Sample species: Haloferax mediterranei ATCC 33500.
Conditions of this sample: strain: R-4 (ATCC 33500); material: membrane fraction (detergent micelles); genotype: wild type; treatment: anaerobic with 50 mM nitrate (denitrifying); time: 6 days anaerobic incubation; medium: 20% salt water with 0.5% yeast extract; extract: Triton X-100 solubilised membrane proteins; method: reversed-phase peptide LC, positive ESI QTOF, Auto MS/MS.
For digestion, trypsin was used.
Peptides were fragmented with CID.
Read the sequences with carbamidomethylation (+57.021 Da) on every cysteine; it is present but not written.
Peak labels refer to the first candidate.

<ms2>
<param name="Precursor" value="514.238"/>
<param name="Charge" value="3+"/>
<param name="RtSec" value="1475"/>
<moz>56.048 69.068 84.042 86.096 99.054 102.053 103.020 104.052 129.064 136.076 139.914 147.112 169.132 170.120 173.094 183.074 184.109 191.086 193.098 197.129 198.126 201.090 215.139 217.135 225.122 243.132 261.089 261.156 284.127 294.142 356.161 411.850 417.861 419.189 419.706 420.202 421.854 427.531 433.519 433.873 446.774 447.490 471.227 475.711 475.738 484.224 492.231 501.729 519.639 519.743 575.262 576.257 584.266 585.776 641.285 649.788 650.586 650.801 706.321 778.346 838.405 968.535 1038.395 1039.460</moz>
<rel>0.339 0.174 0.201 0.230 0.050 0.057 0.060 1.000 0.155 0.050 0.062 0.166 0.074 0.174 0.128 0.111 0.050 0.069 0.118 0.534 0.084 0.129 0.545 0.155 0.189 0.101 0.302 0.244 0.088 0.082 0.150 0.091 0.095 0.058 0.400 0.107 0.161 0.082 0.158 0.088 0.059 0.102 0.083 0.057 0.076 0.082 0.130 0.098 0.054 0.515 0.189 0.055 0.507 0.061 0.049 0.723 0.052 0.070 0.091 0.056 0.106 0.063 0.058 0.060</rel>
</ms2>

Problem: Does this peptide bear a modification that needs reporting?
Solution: None to report.

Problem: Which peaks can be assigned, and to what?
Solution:
147.112,y1 +K
261.156,y2 +N
838.405,y7
419.706,y7 2+
484.224,y8 2+ +E
519.743,y9 2+ +A
584.266,y10 2+ +E
649.788,y11 2+ +M
706.321,y12 2+ +I
243.132,b2 +EI
475.711,y8-NH3 2+
575.262,y10-H2O 2+
641.285,y11-NH3 2+
225.122,b2-H2O
356.161,b3-H2O
215.139,a2
261.089,internal ME
86.096,imm(L/I)
104.052,imm(M)
136.076,imm(Y)

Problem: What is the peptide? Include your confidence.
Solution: EIMEAEGYNKDNK
Probability correct: 99%

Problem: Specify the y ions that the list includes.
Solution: y1, y2, y7, y8, y9, y10, y11 and y12.

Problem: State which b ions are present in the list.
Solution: b2.

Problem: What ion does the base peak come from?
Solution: The peak at m/z 104.052 belongs to imm(M), i.e. the immonium ion of methionine.

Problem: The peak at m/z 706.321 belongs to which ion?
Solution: Peak at m/z 706.321, assigned y12 2+: the last 12 residues (IMEAEGYNKDNK), charge 2+.